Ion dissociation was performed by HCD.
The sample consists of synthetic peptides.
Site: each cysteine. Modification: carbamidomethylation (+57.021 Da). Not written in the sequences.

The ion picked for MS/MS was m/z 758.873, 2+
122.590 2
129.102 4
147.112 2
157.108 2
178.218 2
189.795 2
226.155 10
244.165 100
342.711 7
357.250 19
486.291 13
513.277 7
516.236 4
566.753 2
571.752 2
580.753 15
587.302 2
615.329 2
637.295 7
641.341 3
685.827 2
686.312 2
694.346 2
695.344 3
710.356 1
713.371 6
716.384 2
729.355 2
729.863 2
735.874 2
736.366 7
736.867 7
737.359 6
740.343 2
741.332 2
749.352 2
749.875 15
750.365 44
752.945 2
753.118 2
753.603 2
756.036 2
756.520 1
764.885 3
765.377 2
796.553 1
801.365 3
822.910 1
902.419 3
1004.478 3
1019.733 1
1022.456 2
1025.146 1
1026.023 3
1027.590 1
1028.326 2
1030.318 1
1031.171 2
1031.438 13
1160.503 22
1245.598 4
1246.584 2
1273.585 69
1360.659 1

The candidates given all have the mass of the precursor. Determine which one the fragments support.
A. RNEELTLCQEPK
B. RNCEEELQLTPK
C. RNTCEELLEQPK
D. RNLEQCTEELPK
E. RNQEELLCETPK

RNLEQCTEELPK (D). Matched b and y fragment ions: 7 for A, 7 for B, 7 for C, 20 for D and 7 for E.

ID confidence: 99%
Ion assignments: 129.102 -> y1-H2O, 147.112 -> y1, 226.155 -> y2-H2O, 244.165 -> y2, 357.250 -> y3, 486.291 -> y4, 513.277 -> b4, 516.236 -> b8(2+), 571.752 -> b9-H2O(2+), 580.753 -> b9(2+), 615.329 -> y5, 637.295 -> b10(2+), 641.341 -> b5, 685.827 -> b11(2+), 716.384 -> y6, 749.875 -> precursor-H2O(2+), 750.365 -> precursor-NH3(2+), 801.365 -> b6, 902.419 -> b7, 1004.478 -> y8, 1031.438 -> b8, 1160.503 -> b9, 1246.584 -> y10, 1273.585 -> b10, 1360.659 -> y11